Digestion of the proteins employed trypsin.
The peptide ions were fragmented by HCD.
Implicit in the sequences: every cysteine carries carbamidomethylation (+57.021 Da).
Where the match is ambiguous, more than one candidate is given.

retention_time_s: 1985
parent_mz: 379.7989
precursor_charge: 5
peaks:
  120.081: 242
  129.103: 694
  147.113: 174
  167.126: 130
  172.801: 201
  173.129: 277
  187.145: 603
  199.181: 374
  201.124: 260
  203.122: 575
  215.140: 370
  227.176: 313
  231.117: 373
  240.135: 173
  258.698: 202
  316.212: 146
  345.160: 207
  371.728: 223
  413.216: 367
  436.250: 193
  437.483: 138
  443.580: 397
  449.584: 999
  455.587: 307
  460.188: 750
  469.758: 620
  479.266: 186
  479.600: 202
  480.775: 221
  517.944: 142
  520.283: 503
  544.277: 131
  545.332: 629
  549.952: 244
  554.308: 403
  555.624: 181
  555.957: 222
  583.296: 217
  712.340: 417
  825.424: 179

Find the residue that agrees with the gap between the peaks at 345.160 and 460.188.
The gap is 115.028, which matches aspartate (D), residue mass 115.027.

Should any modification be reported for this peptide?
Modifications to report: none.

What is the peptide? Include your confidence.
{"MVNDAEKFAEEDKKLK": 0.99}

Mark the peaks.
Imm-F = 120.081; y1-H2O = 129.103; y1 = 147.113; y4^3 = 172.801; a2 = 203.122; b2 = 231.117; y4^2 = 258.698; y5^2 = 316.212; b3 = 345.160; y6-H2O^2 = 371.728; y7-H2O^2 = 436.250; y11^3 = 455.587; b4 = 460.188; y12^3 = 479.266; y12^3 isotope = 479.600; y8^2 = 480.775; y9^2 = 554.308; y14^3 = 555.624; y14^3 isotope = 555.957

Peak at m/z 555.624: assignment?
Identity of m/z 555.624: y14^3 - the last 14 residues (NDAEKFAEEDKKLK), charge 3+.